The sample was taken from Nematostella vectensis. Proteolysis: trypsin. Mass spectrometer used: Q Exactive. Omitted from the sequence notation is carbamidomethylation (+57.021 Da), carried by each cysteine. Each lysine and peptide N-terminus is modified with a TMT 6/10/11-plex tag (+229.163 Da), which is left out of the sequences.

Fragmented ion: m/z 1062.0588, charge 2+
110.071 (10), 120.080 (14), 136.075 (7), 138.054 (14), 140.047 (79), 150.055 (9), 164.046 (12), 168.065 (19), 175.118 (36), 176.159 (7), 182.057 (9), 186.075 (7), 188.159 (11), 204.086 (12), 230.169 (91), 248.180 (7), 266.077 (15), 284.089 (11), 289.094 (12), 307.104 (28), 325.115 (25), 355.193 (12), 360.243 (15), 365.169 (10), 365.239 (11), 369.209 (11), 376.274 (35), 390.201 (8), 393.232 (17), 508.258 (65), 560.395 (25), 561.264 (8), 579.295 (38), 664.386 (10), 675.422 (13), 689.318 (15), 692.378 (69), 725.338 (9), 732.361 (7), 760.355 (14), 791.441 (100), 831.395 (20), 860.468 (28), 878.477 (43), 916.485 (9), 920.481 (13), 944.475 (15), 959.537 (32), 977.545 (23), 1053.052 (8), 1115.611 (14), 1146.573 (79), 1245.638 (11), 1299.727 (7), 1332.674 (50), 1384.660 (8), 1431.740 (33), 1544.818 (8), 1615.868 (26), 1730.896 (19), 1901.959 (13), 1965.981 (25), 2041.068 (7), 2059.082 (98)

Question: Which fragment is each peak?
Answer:
y1 +R 175.118
y8 920.481
y10 +PE 1146.573
y11 +V 1245.638
y13 +VS 1431.740
y14 +L 1544.818
y15 +A 1615.868
y16 +D 1730.896
b1 +Y 393.232
b2 +D 508.258
b3 +A 579.295
b4 +L 692.378
b5 +V 791.441
b6 +S 878.477
b7 +V 977.545
b10 +PEE 1332.674
b6-H2O 860.468
b7-H2O 959.537
a1 365.239
a4 664.386
precursor-H2O^2+ 1053.052
Imm-Y 136.075
tag ion 230.169

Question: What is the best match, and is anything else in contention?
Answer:
- YDALVSVPEEPGYVTVR (near certain, 99%)

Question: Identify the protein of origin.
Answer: Uncharacterized protein (NEMVEDRAFT_v1g100342, A7S0Z8), residues 45 to 61.

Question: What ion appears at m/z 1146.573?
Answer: The annotation at m/z 1146.573 is y10, which stands for the last 10 residues (PEEPGYVTVR), charge 1+.

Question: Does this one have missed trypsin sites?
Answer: Count: 0.